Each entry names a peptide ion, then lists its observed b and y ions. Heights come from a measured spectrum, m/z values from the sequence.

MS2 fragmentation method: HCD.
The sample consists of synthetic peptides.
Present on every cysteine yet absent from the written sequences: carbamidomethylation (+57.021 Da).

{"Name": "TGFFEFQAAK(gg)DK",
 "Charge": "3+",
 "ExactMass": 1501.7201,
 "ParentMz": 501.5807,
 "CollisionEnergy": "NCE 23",
 "mz": [147.113,159.076,262.140,288.161,306.145,323.680,387.709,453.213,461.243,504.278,525.764,575.315,582.256,599.299,646.352,672.833,701.344,729.324,774.410,857.383,921.479,928.420,1050.521],
 "rel_int": [3,16,10,8,14,11,7,7,12,28,5,52,40,24,100,31,20,22,15,12,7,5,3],
 "annotation": ["y1","b2","y2","y4(2+)","b3","y5(2+)","y6(2+)","b4","y7(2+)","y3","y8(2+)","y4","b5","y9(2+)","y5","y10(2+)","y11(2+)","b6","y6","b7","y7","b8","y8"]}

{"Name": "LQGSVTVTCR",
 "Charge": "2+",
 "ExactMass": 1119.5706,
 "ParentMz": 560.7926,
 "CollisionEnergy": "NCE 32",
 "mz": [175.119,242.150,299.171,335.150,368.195,386.203,436.197,504.251,535.266,636.313,735.382,822.414,879.435,1007.494],
 "rel_int": [2,26,5,2,3,1,11,2,9,30,11,10,100,3],
 "annotation": ["y1","b2","b3","y2","y6(2+)","b4","y3","y9(2+)","y4","y5","y6","y7","y8","y9"]}

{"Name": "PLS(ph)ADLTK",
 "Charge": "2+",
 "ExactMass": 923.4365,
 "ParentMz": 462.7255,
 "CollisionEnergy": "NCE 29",
 "mz": [147.113,211.144,248.160,361.245,378.142,476.271,547.309,564.207,677.291,714.307,827.391],
 "rel_int": [100,58,79,68,27,21,43,93,8,85,20],
 "annotation": ["y1","b2","y2","y3","b3","y4","y5","b5","b6","y6","y7"]}

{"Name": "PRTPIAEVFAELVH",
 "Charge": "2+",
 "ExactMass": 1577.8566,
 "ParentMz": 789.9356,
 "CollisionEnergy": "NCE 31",
 "mz": [156.077,254.161,255.145,355.209,368.229,432.751,497.272,506.285,541.803,565.346,568.309,606.325,636.383,662.867,663.359,712.401,715.377,765.425,814.446,864.494,1011.562,1082.599,1211.642,1224.662,1324.726,1325.710,1423.794],
 "rel_int": [100,5,26,3,7,6,4,10,13,2,3,30,3,11,7,3,3,7,1,10,6,4,23,1,19,13,37],
 "annotation": ["y1","b2","y2","b3","y3","b8(2+)","y4","b9(2+)","b10(2+)","b5","y5","b11(2+)","b6","b12(2+)","y12(2+)","b13(2+)","y6","b7","y7","b8","b9","b10","b11","y11","b12","y12","b13"]}

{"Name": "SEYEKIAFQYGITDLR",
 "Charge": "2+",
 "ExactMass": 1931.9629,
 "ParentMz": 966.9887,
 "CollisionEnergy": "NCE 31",
 "mz": [175.119,217.082,288.203,380.145,509.188,674.383,712.898,750.367,821.404,837.446,923.473,965.505,1112.573,1183.611,1296.695,1424.790],
 "rel_int": [11,27,86,27,28,6,17,35,13,17,4,35,50,100,49,15],
 "annotation": ["y1","b2","y2","b3","b4","y6","y12(2+)","b6","b7","y7","y15(2+)","y8","y9","y10","y11","y12"]}

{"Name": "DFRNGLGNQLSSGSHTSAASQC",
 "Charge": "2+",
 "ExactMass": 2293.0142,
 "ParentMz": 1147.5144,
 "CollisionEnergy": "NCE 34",
 "mz": [179.048,307.107,394.139,419.204,533.247,703.352,785.871,836.395,861.352,874.417,879.911,915.430,950.948,994.464,1002.475,1115.559,1179.469,1202.591,1289.623,1346.645,1433.677,1570.736],
 "rel_int": [60,49,40,37,26,31,63,100,43,34,83,71,97,29,46,69,20,60,29,40,77,40],
 "annotation": ["y1","y2","y3","b3","b4","b6","b15(2+)","b16(2+)","y8","b8","b17(2+)","b18(2+)","b19(2+)","b20(2+)","b9","b10","y12","b11","b12","b13","b14","b15"]}

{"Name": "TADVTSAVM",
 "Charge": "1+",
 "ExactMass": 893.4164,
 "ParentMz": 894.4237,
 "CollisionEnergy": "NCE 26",
 "mz": [173.092,249.127,288.119,320.164,387.187,407.196,488.235,508.244,575.267,607.312,646.304,745.373],
 "rel_int": [3,7,27,1,33,5,32,14,19,3,100,74],
 "annotation": ["b2","y2","b3","y3","b4","y4","b5","y5","b6","y6","b7","b8"]}

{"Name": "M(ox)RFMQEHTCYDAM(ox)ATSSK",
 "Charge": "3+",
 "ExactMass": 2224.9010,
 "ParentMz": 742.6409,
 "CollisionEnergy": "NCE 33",
 "mz": [147.113,234.145,321.177,422.225,488.710,493.262,539.234,582.253,619.249,640.297,700.781,710.311,711.334,758.294,758.806,793.813,839.354,867.331,902.849,953.373,976.413,989.424,1149.455,1250.503],
 "rel_int": [68,65,55,38,56,31,40,15,31,9,16,45,28,100,63,79,69,33,7,6,24,22,22,12],
 "annotation": ["y1","y2","y3","y4","b7(2+)","y5","b8(2+)","b4","b9(2+)","y6","b10(2+)","b5","y7","b11(2+)","y13(2+)","b12(2+)","b6","b13(2+)","b14(2+)","b15(2+)","b7","y9","y10","y11"]}

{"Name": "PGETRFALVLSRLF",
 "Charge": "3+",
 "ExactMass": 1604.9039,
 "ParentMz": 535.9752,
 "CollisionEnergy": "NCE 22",
 "mz": [155.081,166.086,279.170,284.124,318.197,344.674,367.732,380.193,424.274,435.271,436.735,486.269,522.303,542.811,586.327,635.388,661.901,664.378,720.920,726.422,734.456,754.933,759.378,847.540,872.462,971.531],
 "rel_int": [5,16,3,4,18,3,16,24,3,7,83,100,56,35,5,82,12,5,18,17,31,56,10,9,27,10],
 "annotation": ["b2","y1","y2","b3","y5(2+)","b6(2+)","y6(2+)","b7(2+)","y7(2+)","y3","b8(2+)","b9(2+)","y4","b10(2+)","b11(2+)","y5","y11(2+)","b12(2+)","b13(2+)","y12(2+)","y6","y13(2+)","b7","y7","b8","b9"]}

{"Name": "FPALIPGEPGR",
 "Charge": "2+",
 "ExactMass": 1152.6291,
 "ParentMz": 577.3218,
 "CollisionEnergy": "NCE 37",
 "mz": [175.119,245.128,306.659,316.166,329.193,429.250,515.257,542.334,612.310,725.394,838.478,909.515,1006.568],
 "rel_int": [4,14,3,22,24,13,4,2,100,17,11,16,3],
 "annotation": ["y1","b2","y6(2+)","b3","y3","b4","y5","b5","y6","y7","y8","y9","y10"]}

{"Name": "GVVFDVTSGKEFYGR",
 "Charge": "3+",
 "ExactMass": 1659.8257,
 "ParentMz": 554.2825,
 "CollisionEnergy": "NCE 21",
 "mz": [157.097,256.166,403.234,472.235,522.759,542.272,572.293,629.807,703.341,752.875],
 "rel_int": [19,13,1,2,5,2,6,32,91,100],
 "annotation": ["b2","b3","b4","y8(2+)","y9(2+)","y4","y10(2+)","y11(2+)","y12(2+)","y13(2+)"]}